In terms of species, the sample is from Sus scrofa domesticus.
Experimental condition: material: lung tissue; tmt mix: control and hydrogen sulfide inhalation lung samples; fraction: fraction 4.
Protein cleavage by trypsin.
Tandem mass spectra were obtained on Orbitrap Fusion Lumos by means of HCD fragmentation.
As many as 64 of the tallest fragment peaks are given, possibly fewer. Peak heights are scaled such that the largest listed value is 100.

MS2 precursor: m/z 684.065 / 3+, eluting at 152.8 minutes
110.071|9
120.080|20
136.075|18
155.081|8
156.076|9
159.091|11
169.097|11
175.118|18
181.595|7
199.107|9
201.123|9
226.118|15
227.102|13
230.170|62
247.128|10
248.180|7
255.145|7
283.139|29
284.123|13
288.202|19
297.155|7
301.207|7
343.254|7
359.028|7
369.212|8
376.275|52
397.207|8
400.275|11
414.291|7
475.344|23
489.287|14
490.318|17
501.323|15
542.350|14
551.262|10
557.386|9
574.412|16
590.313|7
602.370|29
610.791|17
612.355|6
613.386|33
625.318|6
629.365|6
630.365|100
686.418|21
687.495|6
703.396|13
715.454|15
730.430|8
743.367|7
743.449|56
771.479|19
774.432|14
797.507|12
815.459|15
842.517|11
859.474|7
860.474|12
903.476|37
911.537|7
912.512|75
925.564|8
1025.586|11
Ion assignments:
175.118,y1 +R
288.202,y2 +I
686.418,y6
815.459,y7 +E
912.512,y8 +P
400.275,b2 +[+229.1629]-GL
501.323,b3 +T
630.365,b4 +E
743.449,b5 +I
911.537,b7 +PA
1025.586,b8 +N
612.355,b4-H2O
602.370,a4
715.454,a5
283.139,PAN internal
284.123,PEG internal
397.207,LPEG internal
625.318,PEGIVE internal
230.170,whole tag
Proposed peptide: [+229.1629]-GLTEIPANLPEGIVEIR
Confidence in the match: 99%
Lower-ranked matches: none found
Modified residues: a TMT 6/10/11-plex tag on the N-terminus | Monoisotopic mass: 2049.1673 Da | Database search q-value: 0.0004 | Measured neutral mass: 2049.173 Da